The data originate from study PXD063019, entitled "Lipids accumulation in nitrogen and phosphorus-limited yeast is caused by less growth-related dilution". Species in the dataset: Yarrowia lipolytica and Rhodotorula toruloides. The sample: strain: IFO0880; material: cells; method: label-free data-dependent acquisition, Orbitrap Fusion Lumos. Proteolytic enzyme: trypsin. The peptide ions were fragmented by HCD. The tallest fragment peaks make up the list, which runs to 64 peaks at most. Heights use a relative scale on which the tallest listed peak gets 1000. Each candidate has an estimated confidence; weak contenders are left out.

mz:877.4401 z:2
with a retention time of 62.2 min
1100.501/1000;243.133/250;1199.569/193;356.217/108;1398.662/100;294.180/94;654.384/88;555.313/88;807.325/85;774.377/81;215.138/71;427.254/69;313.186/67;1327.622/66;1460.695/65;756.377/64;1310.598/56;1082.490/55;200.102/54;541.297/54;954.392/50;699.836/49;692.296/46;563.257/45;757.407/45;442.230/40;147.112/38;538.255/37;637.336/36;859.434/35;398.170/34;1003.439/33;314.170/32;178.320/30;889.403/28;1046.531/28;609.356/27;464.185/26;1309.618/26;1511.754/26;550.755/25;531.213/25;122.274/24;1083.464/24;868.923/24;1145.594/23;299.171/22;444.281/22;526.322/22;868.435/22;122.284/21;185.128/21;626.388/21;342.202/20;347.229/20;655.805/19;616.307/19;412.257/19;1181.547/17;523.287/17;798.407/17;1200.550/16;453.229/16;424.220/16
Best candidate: LEIAQVPNDHVEDFK [very strong]
Modified residues: none; Calculated mass: 1752.8683 Da; Mass error: -1.5 ppm; Intensity explained: 82%; Order taken from the database: L1-E2, H10-V11, E12-D13
Fragment assignments: 147.112 [y1+], 185.128 [int IA], 200.102 [int AQ], 215.138 [a2+], 243.133 [b2+], 294.180 [y2+], 299.171 [int AQV], 313.186 [int IAQ], 314.170 [int EIA], 356.217 [b3+], 412.257 [int IAQV], 427.254 [b4+], 442.230 [int EIAQ], 464.185 [int PNDH], 538.255 [y4+], 550.755 [y9++], 555.313 [b5+], 563.257 [int PNDHV], 626.388 [a6+], 654.384 [b6+], 655.805 [y11-NH3++], 692.296 [int PNDHVE], 699.836 [y12++], 756.377 [y13++], 774.377 [y6+], 868.435 [p-H2O++], 868.923 [p-NH3++], 889.403 [y7+], 1003.439 [y8+], 1082.490 [y9-H2O+], 1083.464 [y9-NH3+], 1100.501 [y9+], 1181.547 [y10-H2O+], 1199.569 [y10+], 1309.618 [y11-H2O+], 1310.598 [y11-NH3+], 1327.622 [y11+], 1398.662 [y12+], 1460.695 [b13+], 1511.754 [y13+]